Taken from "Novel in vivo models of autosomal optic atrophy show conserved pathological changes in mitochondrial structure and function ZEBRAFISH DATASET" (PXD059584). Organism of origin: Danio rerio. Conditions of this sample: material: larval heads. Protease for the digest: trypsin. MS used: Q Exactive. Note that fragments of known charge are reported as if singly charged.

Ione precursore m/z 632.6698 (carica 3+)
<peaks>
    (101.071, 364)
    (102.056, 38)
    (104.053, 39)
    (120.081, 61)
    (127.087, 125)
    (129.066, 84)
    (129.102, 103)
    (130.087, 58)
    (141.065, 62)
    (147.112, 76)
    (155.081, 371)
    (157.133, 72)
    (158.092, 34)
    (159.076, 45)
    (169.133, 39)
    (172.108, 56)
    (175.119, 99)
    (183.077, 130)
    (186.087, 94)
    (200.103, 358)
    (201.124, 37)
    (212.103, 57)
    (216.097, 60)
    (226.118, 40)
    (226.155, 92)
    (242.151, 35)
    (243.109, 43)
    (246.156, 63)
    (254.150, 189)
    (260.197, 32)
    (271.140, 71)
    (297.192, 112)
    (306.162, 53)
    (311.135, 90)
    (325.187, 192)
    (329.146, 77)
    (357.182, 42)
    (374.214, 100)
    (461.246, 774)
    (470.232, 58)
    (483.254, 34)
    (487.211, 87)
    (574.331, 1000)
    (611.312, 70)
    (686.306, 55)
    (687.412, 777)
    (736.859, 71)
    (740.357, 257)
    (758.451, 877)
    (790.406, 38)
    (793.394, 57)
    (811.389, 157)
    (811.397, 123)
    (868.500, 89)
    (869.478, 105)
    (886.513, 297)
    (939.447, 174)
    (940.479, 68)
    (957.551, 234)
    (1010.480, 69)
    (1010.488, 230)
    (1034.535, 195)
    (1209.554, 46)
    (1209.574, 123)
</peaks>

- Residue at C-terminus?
  Arginine [R].

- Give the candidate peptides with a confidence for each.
  GPVASAQEAQAQAILSQAR [99%]

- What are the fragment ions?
  175.119 y1
246.156 y2
374.214 y3
461.246 y4
574.331 y5
687.412 y6
758.451 y7
886.513 y8
957.551 y9
155.081 b2
254.150 b3
325.187 b4
483.254 b6
611.312 b7
740.357 b8
811.397 b9
939.447 b10
1010.488 b11
1209.574 b13
158.092 y1-NH3
357.182 y3-NH3
868.500 y8-H2O
869.478 y8-NH3
127.087 a2
226.155 a3
297.192 a4
141.065 internal AS-H2O
159.076 internal AS
172.108 internal AQ-CO
200.103 internal AQ
201.124 internal LS
216.097 internal SQ
271.140 internal AQA
311.135 internal AQE-H2O
329.146 internal AQE
101.071 imm(Q)
102.056 imm(E)